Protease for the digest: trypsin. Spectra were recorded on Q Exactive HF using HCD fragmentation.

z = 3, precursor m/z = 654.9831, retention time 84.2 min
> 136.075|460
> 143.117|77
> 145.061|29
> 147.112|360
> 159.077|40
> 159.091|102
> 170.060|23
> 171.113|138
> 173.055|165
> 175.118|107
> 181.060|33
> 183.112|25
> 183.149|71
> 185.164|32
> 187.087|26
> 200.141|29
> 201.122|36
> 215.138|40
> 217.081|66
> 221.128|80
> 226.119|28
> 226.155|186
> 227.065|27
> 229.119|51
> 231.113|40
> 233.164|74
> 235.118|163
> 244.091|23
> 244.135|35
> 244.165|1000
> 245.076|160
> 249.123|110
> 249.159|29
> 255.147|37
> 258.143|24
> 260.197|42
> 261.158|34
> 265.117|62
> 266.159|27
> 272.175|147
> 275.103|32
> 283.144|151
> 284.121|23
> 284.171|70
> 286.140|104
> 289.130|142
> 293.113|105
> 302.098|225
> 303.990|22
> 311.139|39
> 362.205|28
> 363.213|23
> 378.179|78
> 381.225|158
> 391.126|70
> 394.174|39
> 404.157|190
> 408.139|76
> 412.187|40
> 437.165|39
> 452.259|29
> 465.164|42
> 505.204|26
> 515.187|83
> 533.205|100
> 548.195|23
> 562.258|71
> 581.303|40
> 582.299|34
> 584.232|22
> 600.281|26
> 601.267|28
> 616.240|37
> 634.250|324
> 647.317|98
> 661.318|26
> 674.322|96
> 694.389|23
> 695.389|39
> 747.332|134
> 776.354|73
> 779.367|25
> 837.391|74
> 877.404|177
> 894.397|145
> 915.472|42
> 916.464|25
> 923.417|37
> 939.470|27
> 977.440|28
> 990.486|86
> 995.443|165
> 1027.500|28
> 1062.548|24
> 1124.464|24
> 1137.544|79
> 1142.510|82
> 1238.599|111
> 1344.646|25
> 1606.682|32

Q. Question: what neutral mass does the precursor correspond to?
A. By the relation M = (m/z − 1.00728) × 3, M is 1961.927 Da.

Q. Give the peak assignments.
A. 147.112 = y1; 244.165 = y2; 647.317 = y5; 776.354 = y6; 877.404 = y7; 990.486 = y8; 1137.544 = y9; 1238.599 = y10; 171.113 = b2; 286.140 = b3; 226.155 = y2-H2O; 143.117 = a2; 258.143 = a3; 302.098 = int(GDE); 362.205 = int(TFI); 391.126 = int(TEC(cam)); 394.174 = int(YFT-H2O); 404.157 = int(C(cam)KD); 408.139 = int(DEY); 412.187 = int(YFT); 136.075 = imm(Y)

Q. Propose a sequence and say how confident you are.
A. IGDEYFTFITEC(cam)KDPK (prob. 99%)

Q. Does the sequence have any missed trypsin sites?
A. 1, namely after K13.

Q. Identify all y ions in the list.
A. y1, y2, y5, y6, y7, y8, y9 and y10.

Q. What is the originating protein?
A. T-complex protein 1 subunit gamma (CCT3, A0ABI7XF76), residues 355 to 370.

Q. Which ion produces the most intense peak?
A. The signal at m/z 244.165 corresponds to y2, namely the last 2 residues (PK), charge 1+.